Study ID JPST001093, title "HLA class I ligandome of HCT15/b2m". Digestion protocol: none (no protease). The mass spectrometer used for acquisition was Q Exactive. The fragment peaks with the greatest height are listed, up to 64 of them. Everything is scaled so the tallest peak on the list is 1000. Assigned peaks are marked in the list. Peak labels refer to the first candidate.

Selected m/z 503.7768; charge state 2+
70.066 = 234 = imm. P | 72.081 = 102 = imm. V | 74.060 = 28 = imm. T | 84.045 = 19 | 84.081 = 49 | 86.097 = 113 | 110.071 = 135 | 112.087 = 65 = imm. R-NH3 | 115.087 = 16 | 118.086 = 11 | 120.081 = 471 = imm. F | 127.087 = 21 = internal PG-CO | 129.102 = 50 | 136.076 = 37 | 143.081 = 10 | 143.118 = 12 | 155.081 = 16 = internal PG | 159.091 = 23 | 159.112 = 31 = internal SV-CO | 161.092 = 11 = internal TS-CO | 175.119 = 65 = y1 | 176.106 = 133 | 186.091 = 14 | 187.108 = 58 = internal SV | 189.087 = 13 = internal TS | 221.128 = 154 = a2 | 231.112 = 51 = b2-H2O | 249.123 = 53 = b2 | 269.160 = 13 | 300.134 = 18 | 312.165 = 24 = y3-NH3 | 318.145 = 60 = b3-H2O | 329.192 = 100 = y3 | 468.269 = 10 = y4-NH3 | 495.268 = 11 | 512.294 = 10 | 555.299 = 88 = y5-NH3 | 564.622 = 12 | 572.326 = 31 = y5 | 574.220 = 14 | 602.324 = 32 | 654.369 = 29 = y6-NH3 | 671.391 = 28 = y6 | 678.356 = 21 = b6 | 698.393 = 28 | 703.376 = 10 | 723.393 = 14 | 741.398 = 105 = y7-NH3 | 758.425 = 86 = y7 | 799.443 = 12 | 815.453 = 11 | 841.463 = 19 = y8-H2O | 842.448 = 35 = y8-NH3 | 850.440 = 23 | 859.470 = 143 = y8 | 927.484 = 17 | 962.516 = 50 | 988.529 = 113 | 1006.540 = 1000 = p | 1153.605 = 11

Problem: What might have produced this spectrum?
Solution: FTSVSRPGR 99%

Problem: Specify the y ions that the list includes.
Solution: y1, y3, y5, y6, y7 and y8.

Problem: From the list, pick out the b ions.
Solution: b2 and b6.